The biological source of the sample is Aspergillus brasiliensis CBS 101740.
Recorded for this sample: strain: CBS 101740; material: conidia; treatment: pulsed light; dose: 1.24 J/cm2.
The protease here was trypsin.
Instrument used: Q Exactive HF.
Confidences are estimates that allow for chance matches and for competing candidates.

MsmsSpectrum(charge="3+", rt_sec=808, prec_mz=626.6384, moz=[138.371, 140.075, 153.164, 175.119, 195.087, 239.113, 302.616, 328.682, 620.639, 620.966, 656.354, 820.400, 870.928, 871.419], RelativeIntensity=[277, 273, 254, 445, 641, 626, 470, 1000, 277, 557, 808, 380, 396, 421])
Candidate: HTVIEGGEFHDPNNRR
Estimated confidence: 0.90
Chemical formula: C79H120N28O26
Calculated monoisotopic mass: 1876.8929 Da
Precursor error: +0.3 ppm
Explained intensity: 66%
Backbone bonds with an ion: 4 of 15
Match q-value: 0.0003
Source protein: Terrelysin (ASPBRDRAFT_197000, A0A1L9UF42)
Location: 29-44
Species: Aspergillus brasiliensis
Neutral mass: 1876.893 Da
Peak identities:
328.682: y5^2
656.354: y5
239.113: b2
620.966: precursor-NH3^3
175.119: y1
870.928: y15^2
820.400: y14^2
620.639: precursor-H2O^3